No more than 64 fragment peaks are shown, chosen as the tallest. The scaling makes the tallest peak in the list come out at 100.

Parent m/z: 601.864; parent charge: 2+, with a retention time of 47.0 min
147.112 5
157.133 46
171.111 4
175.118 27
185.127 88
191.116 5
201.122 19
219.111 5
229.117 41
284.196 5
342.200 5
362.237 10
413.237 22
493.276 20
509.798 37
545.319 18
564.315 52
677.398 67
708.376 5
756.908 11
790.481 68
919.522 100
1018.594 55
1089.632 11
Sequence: LAVELLAMSKK (prob. 65%); else IAVELLAMSKK (prob. 30%)
Neutral mass: 1201.713 Da
Labelled peaks (top candidate):
147.112  y1
157.133  a2
171.111  internal-AV
185.127  b2
201.122  internal-VE-CO
229.117  internal-VE
284.196  b3
342.200  internal-VEL
362.237  y3
413.237  b4
493.276  y4
509.798  y9^2
545.319  y10^2
564.315  y5
677.398  y6
790.481  y7
919.522  y8
1018.594  y9
1089.632  y10

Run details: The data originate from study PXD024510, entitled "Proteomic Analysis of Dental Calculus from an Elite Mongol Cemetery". Digestion was done with trypsin. The experiment used Q Exactive as its mass spectrometer.